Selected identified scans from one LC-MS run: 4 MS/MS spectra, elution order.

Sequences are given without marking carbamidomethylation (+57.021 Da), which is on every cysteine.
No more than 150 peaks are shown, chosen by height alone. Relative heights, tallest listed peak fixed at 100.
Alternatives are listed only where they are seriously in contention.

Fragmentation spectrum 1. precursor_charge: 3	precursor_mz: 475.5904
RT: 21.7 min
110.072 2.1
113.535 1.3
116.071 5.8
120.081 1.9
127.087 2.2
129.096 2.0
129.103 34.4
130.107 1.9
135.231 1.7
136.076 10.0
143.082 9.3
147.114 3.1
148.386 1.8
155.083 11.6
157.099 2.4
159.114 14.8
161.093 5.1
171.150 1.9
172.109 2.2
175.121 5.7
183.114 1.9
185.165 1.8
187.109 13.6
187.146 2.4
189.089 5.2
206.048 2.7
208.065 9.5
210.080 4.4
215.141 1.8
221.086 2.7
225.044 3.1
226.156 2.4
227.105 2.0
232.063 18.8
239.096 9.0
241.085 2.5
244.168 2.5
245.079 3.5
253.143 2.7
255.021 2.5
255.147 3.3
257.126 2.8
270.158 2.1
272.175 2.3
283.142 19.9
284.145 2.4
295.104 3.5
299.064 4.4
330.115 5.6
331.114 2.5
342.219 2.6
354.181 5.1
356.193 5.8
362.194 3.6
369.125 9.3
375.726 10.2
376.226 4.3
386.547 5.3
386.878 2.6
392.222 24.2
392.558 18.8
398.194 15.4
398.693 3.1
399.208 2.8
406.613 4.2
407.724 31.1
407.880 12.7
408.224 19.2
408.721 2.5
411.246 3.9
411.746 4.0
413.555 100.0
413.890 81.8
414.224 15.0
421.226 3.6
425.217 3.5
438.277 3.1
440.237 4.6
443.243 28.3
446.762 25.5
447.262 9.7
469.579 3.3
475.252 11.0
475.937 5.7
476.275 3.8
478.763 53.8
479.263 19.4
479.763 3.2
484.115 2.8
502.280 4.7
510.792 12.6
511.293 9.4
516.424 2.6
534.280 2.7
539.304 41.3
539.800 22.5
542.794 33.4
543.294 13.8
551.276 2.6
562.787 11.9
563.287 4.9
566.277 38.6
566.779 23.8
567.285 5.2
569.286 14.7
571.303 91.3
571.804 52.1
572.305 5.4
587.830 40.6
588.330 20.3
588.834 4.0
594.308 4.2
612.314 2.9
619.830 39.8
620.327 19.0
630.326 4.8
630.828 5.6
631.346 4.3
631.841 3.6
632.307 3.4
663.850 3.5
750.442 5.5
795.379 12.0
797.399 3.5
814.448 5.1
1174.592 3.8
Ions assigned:
175.121: y1
272.175: y2
814.448: y7
407.724: y7^2
443.243: y8^2
478.763: y9^2
542.794: y10^2
571.303: y11^2
619.830: y12^2
413.555: y12^3
187.109: b2
255.147: y2-NH3
411.246: y3-NH3
750.442: y7-CH4SO
375.726: y7-CH4SO^2
399.208: y7-NH3^2
446.762: y9-CH4SO^2
510.792: y10-CH4SO^2
534.280: y10-NH3^2
539.304: y11-CH4SO^2
562.787: y11-NH3^2
587.830: y12-CH4SO^2
159.114: a2
257.126: internal-GQA
283.142: internal-PGQ
354.181: internal-PGQA
425.217: internal-PGQAA
284.145: internal-PGQ 13C
376.226: y7-CH4SO^2 13C
408.224: y7^2 13C
408.721: y7^2 13C2
413.890: y12^3 13C
414.224: y12^3 13C2
447.262: y9-CH4SO^2 13C
479.263: y9^2 13C
479.763: y9^2 13C2
511.293: y10-CH4SO^2 13C
543.294: y10^2 13C
563.287: y11-NH3^2 13C
571.804: y11^2 13C
572.305: y11^2 13C2
588.330: y12-CH4SO^2 13C
588.834: y12-CH4SO^2 13C2
620.327: y12^2 13C
Top hit: VSPGQAAPAM(ox)ARPR (prob. 99%)
Backbone bonds with an ion: 8 of 13

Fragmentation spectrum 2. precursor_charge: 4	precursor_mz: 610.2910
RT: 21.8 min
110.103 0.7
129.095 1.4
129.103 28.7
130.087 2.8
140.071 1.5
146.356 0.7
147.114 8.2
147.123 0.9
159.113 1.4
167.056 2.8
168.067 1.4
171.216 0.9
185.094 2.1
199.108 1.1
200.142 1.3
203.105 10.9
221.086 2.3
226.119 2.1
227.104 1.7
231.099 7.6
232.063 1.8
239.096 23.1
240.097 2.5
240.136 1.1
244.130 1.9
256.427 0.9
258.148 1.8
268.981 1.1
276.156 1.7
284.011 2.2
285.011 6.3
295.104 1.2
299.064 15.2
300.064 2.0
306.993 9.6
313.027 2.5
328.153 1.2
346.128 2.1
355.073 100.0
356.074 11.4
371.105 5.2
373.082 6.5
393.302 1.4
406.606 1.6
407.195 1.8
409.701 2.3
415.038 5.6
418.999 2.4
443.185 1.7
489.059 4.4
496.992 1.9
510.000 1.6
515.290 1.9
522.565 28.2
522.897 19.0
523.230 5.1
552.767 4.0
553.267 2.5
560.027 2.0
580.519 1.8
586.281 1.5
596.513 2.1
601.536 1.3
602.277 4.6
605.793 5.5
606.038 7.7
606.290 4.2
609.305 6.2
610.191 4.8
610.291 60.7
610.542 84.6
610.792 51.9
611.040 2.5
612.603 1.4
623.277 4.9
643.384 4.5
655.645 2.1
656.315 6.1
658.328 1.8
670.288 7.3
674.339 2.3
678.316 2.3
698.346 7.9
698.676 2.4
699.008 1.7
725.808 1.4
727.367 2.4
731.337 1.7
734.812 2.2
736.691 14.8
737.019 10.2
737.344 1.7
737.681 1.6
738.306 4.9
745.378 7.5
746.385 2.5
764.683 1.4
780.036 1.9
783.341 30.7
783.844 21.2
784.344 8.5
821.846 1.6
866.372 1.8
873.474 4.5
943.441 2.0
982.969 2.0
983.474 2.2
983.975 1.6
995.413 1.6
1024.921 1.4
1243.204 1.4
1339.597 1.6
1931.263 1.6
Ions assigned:
147.114: y1
276.156: y2
407.195: y3
623.277: y5
738.306: y6
866.372: y7
995.413: y8
670.288: y11^2
734.812: y12^2
783.341: y13^2
522.565: y13^3
982.969: y17^2
655.645: y17^3
698.346: y18^3
736.691: y19^3
552.767: y19^4
231.099: b2
346.128: b3
674.339: b6
745.378: b7
873.474: b8
658.328: b12^2
764.683: b20^3
129.103: y1-H2O
130.087: y1-NH3
258.148: y2-H2O
725.808: y12-H2O^2
727.367: b7-H2O
943.441: b17-NH3^2
203.105: a2
605.793: p-H2O^4
606.038: p-NH3^4
610.291: p^4
328.153: internal-PET
522.897: y13^3 13C
523.230: y13^3 13C2
606.290: p-NH3^4 13C
610.542: p^4 13C
610.792: p^4 13C2
611.040: p^4 13C3
698.676: y18^3 13C
699.008: y18^3 13C2
737.019: y19^3 13C
746.385: b7 13C
783.844: y13^2 13C
784.344: y13^2 13C2
983.474: y17^2 13C
983.975: y17^2 13C2
Top hit: TEDKSLAKPETDKEQDSEMEK (prob. 99%)
Backbone bonds with an ion: 16 of 20

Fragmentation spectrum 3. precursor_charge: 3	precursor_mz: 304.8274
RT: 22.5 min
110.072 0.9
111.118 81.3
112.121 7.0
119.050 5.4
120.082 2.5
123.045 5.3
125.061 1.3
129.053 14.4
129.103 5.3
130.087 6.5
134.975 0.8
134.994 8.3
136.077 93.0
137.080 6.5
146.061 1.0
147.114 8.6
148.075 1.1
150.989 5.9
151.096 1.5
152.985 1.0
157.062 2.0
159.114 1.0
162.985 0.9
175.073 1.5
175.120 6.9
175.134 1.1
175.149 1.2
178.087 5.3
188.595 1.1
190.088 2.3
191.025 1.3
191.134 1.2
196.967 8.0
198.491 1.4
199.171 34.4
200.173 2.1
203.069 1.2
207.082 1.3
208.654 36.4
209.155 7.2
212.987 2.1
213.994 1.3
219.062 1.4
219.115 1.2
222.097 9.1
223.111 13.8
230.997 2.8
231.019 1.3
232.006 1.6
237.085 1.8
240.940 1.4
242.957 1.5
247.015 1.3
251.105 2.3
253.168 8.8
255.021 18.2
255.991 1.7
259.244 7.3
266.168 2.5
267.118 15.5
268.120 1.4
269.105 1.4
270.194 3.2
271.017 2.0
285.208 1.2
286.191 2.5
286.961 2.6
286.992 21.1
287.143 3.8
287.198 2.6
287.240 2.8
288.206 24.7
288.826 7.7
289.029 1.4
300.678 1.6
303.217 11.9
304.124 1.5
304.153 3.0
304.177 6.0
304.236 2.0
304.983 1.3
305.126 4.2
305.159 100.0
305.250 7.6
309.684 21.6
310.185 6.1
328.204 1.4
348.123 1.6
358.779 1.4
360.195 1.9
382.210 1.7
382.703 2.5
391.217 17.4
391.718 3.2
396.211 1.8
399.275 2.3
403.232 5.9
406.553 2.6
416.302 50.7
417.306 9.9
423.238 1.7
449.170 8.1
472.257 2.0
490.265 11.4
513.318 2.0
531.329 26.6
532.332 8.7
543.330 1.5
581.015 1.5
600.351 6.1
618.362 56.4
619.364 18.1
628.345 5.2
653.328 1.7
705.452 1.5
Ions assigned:
147.114: y1
303.217: y2
416.302: y3
208.654: y3^2
531.329: y4
266.168: y4^2
618.362: y5
309.684: y5^2
391.217: y6^2
129.103: y1-H2O
130.087: y1-NH3
285.208: y2-H2O
286.191: y2-NH3
399.275: y3-NH3
513.318: y4-H2O
600.351: y5-H2O
300.678: y5-H2O^2
382.210: y6-H2O^2
382.703: y6-NH3^2
267.118: a2
175.073: internal-SD-CO
203.069: internal-SD
223.111: internal-YS-CO
251.105: internal-YS
270.194: internal-LR
472.257: internal-SDLR
136.077: imm(Y)
137.080: imm(Y) 13C
209.155: y3^2 13C
268.120: a2 13C
310.185: y5^2 13C
391.718: y6^2 13C
417.306: y3 13C
532.332: y4 13C
619.364: y5 13C
Top hit: MYSDLRK (prob. 99%)
Backbone bonds with an ion: 6 of 6

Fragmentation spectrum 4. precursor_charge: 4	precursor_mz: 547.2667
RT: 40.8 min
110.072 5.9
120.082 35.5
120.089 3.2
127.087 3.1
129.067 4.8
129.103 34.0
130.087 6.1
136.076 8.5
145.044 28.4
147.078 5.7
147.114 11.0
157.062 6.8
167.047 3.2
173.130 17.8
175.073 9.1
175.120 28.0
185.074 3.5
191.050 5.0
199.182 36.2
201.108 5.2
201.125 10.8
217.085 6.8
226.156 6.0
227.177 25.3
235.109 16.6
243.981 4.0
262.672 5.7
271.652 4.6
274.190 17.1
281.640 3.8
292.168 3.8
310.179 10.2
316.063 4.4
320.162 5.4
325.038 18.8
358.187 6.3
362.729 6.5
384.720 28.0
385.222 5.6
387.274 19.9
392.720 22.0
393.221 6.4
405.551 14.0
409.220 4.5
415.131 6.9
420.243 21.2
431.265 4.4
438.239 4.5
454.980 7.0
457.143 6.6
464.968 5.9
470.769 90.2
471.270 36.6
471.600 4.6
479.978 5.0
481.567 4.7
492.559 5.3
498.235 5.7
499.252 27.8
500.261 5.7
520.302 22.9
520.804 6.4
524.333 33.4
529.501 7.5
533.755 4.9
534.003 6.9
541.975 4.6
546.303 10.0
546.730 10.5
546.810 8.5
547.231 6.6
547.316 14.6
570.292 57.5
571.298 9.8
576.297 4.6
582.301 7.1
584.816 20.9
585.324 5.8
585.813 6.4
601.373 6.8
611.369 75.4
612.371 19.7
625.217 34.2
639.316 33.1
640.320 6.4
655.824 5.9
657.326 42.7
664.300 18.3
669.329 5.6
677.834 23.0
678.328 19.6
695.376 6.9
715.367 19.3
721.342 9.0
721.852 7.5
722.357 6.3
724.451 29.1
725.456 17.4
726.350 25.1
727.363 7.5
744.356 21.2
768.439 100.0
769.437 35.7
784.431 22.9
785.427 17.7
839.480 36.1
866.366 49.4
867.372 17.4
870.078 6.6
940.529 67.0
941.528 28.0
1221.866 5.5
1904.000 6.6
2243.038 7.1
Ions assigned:
175.120: y1
274.190: y2
387.274: y3
524.333: y4
262.672: y4^2
611.369: y5
724.451: y6
362.729: y6^2
839.480: y7
420.243: y7^2
940.529: y8
470.769: y8^2
520.302: y9^2
110.072: imm(H)
471.270: y8^2 13C
520.804: y9^2 13C
612.371: y5 13C
725.456: y6 13C
941.528: y8 13C
Top hit: (ac)-KPTDGASSSNCVTDISHLVR (prob. 90%)
Backbone bonds with an ion: 9 of 19

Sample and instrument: The analysed material came from Homo sapiens. Proteins were digested with trypsin. Fragmentation used: HCD.